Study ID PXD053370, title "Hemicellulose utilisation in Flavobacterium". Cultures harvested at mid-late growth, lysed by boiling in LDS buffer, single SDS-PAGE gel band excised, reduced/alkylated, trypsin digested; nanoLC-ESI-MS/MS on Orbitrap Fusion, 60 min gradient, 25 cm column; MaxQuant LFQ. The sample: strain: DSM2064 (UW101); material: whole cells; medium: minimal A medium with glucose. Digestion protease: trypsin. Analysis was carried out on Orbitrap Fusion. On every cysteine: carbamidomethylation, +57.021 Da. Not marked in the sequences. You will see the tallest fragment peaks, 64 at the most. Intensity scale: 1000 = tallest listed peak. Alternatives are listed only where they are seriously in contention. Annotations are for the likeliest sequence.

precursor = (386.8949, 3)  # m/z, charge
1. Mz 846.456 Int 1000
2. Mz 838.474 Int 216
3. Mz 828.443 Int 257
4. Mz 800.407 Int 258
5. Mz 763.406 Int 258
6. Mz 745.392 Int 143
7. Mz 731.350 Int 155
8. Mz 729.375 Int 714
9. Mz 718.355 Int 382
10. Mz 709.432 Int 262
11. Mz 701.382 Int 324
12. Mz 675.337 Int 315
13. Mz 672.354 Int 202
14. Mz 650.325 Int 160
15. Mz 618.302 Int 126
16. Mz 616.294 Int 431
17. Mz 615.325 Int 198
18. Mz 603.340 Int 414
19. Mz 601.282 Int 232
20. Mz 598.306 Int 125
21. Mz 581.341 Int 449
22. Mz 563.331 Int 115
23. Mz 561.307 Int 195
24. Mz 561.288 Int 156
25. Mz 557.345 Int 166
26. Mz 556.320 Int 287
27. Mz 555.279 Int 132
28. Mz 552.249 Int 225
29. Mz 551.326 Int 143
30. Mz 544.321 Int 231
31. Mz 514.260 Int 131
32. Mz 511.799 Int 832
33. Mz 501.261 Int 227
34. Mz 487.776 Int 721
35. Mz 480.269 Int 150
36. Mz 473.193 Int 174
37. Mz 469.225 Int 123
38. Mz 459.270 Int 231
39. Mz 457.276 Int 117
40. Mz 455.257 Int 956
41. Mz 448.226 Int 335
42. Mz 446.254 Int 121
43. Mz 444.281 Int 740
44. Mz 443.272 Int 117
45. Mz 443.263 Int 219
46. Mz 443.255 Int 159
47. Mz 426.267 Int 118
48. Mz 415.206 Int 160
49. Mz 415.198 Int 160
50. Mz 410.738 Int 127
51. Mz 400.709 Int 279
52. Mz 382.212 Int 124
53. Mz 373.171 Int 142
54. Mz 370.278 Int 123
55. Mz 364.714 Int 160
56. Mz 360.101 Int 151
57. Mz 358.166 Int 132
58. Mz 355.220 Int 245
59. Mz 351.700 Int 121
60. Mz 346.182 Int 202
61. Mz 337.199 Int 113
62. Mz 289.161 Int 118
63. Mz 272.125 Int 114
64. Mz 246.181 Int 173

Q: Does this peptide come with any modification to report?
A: No modification to report.

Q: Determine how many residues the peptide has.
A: The peptide is 10 residues long.

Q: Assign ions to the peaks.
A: {"246.18": "y(2)+ +VK", "603.34": "y(5)+ +EDL", "718.36": "y(6)+ +D", "846.46": "y(7)+ +K", "487.78": "y(8)++ +K", "544.32": "y(9)++ +I", "800.41": "b(7)+", "400.71": "b(7)++", "828.44": "y(7)-H2O+", "360.10": "internal DED", "370.28": "internal IKK", "373.17": "internal KDE", "501.26": "internal KKDE"}

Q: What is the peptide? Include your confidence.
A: AIKKDEDLVK [99%]

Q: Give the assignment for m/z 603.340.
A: The ion at m/z 603.340 is y(5)+, corresponding to the last 5 residues (EDLVK), charge 1+.

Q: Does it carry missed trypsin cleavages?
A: The number of missed sites is 2: after K3 and K4.

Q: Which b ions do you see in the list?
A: b7.